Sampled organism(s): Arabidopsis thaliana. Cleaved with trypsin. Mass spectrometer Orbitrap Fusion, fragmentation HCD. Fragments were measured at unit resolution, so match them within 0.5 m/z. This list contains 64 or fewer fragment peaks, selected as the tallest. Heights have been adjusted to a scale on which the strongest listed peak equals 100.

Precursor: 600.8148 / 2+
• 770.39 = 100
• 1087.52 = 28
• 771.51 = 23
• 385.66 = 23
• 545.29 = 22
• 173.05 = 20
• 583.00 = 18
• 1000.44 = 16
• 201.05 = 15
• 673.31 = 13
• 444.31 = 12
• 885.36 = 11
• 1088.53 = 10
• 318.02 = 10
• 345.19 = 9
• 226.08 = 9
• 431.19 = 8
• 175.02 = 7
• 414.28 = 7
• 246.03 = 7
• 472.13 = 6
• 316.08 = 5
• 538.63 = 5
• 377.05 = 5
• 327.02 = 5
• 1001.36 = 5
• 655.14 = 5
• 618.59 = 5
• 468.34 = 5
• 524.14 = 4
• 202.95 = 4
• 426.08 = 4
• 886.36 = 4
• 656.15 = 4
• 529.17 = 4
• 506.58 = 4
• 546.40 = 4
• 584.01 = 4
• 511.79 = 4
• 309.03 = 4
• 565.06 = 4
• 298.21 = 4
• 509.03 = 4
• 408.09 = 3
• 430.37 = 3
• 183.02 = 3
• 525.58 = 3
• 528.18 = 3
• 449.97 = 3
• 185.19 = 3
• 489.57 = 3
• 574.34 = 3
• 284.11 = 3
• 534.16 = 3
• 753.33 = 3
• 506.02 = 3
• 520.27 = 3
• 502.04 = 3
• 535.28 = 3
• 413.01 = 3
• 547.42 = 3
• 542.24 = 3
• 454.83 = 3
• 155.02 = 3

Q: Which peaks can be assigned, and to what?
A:
| m/z | ion |
|---|---|
| 175.02 | y1 +R |
| 246.03 | y2 +A |
| 345.19 | y3 +V |
| 444.31 | y4 +V |
| 545.29 | y5 +T |
| 673.31 | y6 +Q |
| 770.39 | y7 +P |
| 385.66 | y7^2 |
| 885.36 | y8 +D |
| 1000.44 | y9 +D |
| 1087.52 | y10 +S |
| 201.05 | b2 +IS |
| 316.08 | b3 +D |
| 431.19 | b4 +D |
| 528.18 | b5 +P |
| 753.33 | y7-NH3 |
| 183.02 | b2-H2O |
| 298.21 | b3-H2O |
| 413.01 | b4-H2O |
| 173.05 | a2 |
| 546.40 | y5 M+1 |
| 771.51 | y7 M+1 |
| 886.36 | y8 M+1 |
| 1001.36 | y9 M+1 |
| 1088.53 | y10 M+1 |

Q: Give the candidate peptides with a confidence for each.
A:
1. ISDDPQTVVAR (prob. 99%)